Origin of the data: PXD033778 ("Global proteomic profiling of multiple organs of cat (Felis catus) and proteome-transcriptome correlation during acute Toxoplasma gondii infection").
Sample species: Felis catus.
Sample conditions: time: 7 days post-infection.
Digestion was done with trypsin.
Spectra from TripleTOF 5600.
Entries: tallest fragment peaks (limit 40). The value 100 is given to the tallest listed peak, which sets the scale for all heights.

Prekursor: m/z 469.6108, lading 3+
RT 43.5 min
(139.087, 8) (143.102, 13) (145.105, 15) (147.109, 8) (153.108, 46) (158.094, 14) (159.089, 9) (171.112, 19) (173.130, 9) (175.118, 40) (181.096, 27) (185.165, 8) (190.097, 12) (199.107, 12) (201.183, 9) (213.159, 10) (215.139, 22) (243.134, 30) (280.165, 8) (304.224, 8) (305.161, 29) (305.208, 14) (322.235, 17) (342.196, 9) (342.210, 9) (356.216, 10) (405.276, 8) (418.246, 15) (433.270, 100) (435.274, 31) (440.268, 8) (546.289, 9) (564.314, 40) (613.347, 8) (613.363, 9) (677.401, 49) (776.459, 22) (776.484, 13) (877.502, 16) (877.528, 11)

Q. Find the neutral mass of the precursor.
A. A neutral mass of 1405.811 Da follows from (m/z − 1.00728) × 3.

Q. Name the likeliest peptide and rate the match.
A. {"(itraq8)-QPTVLELFR": "near certain"}

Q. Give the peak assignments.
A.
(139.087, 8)[?] (143.102, 13)[?] (145.105, 15)[?] (147.109, 8)[?] (153.108, 46)[?] (158.094, 14)[y1-NH3] (159.089, 9)[?] (171.112, 19)[internal PT-CO] (173.130, 9)[?] (175.118, 40)[y1] (181.096, 27)[internal PT-H2O] (185.165, 8)[internal VL-CO] (190.097, 12)[?] (199.107, 12)[internal PT] (201.183, 9)[?] (213.159, 10)[internal VL] (215.139, 22)[internal LE-CO] (243.134, 30)[internal LE] (280.165, 8)[?] (304.224, 8)[?] (305.161, 29)[y2-NH3] (305.208, 14)[?] (322.235, 17)[?] (342.196, 9)[?] (342.210, 9)[?] (356.216, 10)[internal LEL] (405.276, 8)[a1] (418.246, 15)[y3-NH3] (433.270, 100)[b1] (435.274, 31)[y3] (440.268, 8)[?] (546.289, 9)[?] (564.314, 40)[y4] (613.347, 8)[?] (613.363, 9)[b3-H2O] (677.401, 49)[y5] (776.459, 22)[y6] (776.484, 13)[?] (877.502, 16)[y7] (877.528, 11)[?]

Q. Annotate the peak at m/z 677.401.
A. You are looking at y5 at m/z 677.401, which corresponds to the last 5 residues (LELFR), charge 1+.